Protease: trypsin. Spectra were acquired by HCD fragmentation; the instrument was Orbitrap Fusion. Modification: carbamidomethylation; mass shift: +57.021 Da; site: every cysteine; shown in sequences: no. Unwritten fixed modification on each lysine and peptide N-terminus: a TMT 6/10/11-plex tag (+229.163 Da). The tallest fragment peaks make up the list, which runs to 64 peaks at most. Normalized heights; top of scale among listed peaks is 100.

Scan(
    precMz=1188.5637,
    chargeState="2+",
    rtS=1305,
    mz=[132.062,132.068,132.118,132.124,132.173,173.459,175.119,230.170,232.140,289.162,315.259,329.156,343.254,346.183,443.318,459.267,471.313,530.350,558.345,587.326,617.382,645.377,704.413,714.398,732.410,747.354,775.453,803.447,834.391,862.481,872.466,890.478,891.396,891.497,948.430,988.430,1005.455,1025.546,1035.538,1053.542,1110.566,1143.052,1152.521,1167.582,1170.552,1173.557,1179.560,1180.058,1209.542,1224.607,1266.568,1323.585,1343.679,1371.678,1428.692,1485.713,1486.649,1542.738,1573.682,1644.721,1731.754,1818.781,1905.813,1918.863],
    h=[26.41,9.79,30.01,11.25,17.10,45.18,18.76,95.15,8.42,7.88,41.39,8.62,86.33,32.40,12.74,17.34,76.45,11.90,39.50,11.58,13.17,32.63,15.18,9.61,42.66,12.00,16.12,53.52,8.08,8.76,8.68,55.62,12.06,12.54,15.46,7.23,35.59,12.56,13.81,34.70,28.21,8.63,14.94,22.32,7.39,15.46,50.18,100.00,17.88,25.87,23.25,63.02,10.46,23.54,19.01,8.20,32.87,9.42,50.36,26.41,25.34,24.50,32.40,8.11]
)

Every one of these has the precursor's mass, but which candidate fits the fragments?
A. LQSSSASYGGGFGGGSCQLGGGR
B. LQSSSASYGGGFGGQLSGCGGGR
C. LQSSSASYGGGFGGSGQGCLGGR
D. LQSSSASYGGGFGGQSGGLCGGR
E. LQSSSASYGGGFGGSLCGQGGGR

The peptide is LQSSSASYGGGFGGGSCQLGGGR (A). Tally of matched b and y ions: 35 for A, 31 for B, 31 for C, 30 for D and 31 for E.

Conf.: high
Peaks accounted for:
* 1180.058 = p-NH3++
* 230.170 = tag ion
* 343.254 = b1
* 471.313 = b2
* 1323.585 = y15
* 890.478 = b7
* 803.447 = b6
* 1573.682 = y17
* 1179.560 = p-H2O++
* 732.410 = b5
* 315.259 = a1
* 558.345 = b3
* 1005.455 = y11
* 1053.542 = b8
* 1486.649 = y16
* 645.377 = b4
* 346.183 = y4
* 1905.813 = y21
* 1110.566 = b9
* 1644.721 = y18
* 1224.607 = b11
* 1731.754 = y19
* 1818.781 = y20
* 1371.678 = b12
* 1266.568 = y14
* 1167.582 = b10
* 1428.692 = b13
* 175.119 = y1
* 1209.542 = y13
* 459.267 = y5
* 775.453 = a6
* 948.430 = y10
* 704.413 = a5
* 1152.521 = y12
* 1035.538 = b8-H2O
* 617.382 = a4
* 443.318 = a2
* 1025.546 = a8
* 747.354 = y7
* 530.350 = a3
* 587.326 = y6
* 1343.679 = a12
* 714.398 = b5-H2O
* 1542.738 = b15
* 862.481 = a7
* 872.466 = b7-H2O
* 329.156 = y4-NH3
* 232.140 = y2
* 1485.713 = b14
* 834.391 = y8
* 289.162 = y3
* 988.430 = y11-NH3